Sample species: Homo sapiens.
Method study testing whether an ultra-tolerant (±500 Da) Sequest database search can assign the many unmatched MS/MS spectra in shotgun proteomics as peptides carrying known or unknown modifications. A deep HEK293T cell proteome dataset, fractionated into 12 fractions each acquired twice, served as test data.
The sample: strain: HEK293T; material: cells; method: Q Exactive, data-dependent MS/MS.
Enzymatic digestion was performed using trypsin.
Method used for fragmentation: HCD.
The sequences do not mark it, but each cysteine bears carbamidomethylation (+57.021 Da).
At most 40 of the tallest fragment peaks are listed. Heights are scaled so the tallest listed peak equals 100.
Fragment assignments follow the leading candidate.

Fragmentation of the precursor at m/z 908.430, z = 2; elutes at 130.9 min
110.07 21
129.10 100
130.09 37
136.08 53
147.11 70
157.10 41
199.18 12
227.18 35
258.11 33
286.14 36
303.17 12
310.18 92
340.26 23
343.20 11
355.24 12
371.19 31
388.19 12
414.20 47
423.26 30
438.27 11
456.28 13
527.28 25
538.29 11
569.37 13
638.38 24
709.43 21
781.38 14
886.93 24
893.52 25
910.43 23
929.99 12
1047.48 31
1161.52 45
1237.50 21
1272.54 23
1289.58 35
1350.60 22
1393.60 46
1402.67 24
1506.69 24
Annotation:
y1 +K: 147.11
y2 +Y: 310.18
y3 +I: 423.26
y4 +D: 538.29
y6 +NE: 781.38
y7 +E: 910.43
y8 +H: 1047.48
y9 +N: 1161.52
y10 +Q: 1289.58
y11 +L: 1402.67
b1 +[Carbamyl]-I: 157.10
b2 +E: 286.14
b3 +Q: 414.20
b4 +L: 527.28
b11: 1393.60
b12 +I: 1506.69
y1-NH3: 130.09
y10-NH3: 1272.54
a1: 129.10
EQ internal: 258.11
EQL internal: 371.19
Imm-H: 110.07
Imm-Y: 136.08
Matches: {"[Carbamyl]-IEQLQNHENEDIYK": 0.99}
Modified residues: carbamylation on the N-terminus; Theoretical neutral mass: 1814.8435 Da; Intensity explained: 75%; Bonds covered: 12 of 13; Protein match: Importin subunit alpha-3 (KPNA4, O00629); Neutral mass: 1814.845 Da; Stretches of unproven order: N9-E10